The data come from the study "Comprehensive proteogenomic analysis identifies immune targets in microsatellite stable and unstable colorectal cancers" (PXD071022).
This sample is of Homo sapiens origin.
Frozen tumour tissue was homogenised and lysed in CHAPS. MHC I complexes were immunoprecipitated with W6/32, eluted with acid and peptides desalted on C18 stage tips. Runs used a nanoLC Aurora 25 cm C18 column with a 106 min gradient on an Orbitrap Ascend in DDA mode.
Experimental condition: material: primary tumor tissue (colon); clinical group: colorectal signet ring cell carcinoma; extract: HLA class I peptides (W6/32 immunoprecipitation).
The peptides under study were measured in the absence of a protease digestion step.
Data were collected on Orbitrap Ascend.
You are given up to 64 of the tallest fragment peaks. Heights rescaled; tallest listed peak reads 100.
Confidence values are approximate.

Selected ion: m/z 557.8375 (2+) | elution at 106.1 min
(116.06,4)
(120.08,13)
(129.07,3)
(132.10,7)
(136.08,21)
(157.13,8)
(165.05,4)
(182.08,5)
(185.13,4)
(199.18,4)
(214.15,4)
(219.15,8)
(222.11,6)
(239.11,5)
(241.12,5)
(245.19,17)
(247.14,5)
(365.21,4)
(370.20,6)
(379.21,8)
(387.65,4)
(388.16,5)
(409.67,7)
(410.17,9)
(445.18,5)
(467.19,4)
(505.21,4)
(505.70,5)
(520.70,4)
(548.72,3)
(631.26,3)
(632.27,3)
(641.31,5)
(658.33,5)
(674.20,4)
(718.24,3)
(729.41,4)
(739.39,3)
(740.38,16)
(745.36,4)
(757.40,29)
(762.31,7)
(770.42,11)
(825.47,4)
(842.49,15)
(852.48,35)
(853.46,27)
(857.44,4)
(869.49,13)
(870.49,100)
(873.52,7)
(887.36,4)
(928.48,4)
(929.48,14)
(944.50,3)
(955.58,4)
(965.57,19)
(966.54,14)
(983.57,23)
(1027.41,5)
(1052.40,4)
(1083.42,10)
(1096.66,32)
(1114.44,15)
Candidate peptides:
  QLMREVLLL [99%]
Chemical formula: C50H91N13O13S
Monoisotopic mass: 1113.6580 Da
Mass error: +2.2 ppm
Explained intensity: 54%
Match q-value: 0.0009
Source protein: E3 ubiquitin-protein ligase DTX3L (DTX3L, Q8TDB6)
Position in protein: 447-455
Stretches of unproven order: Q1-L2, M3-E5
Explained peaks: 132.10 is y1, 214.15 is a2, 245.19 is y2, 370.20 is b6-H2O++, 379.21 is b6++, 641.31 is b5-NH3, 658.33 is b5, 729.41 is a6, 739.39 is b6-H2O, 740.38 is b6-NH3, 757.40 is b6, 842.49 is a7, 852.48 is b7-H2O, 853.46 is b7-NH3, 870.49 is b7, 873.52 is y7, 955.58 is a8, 965.57 is b8-H2O, 966.54 is b8-NH3, 983.57 is b8